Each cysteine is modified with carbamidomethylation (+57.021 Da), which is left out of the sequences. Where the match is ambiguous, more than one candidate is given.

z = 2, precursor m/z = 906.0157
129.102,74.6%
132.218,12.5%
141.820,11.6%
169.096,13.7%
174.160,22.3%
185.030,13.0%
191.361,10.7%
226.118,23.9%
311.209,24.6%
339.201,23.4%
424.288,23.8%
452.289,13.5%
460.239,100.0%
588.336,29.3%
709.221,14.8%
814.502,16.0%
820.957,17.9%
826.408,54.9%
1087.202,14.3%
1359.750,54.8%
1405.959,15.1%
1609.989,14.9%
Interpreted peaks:
* 460.239 = y4
* 588.336 = y5 +K
* 814.502 = y7 +IL
* 1359.750 = y13
* 820.957 = y16^2 +PAL
* 339.201 = b4
* 452.289 = b5 +L
* 129.102 = y1-H2O
* 311.209 = a4
* 424.288 = a5
* 169.096 = int. PA
* 226.118 = int. GPA
Ranked matches:
1) LGPALSTGNSVILKPSEK (prob. 0.90)
Molecular formula: C80H139N21O26 | Monoisotopic mass: 1810.0200 Da | Mass error: -1.7 ppm | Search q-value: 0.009 | Observed mass: 1810.017 Da | Order not shown by the fragments: L1-G2, P3-A4, S6-V11, P15-K18

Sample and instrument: Enzyme used for proteolysis: trypsin. MS/MS acquired on Q Exactive.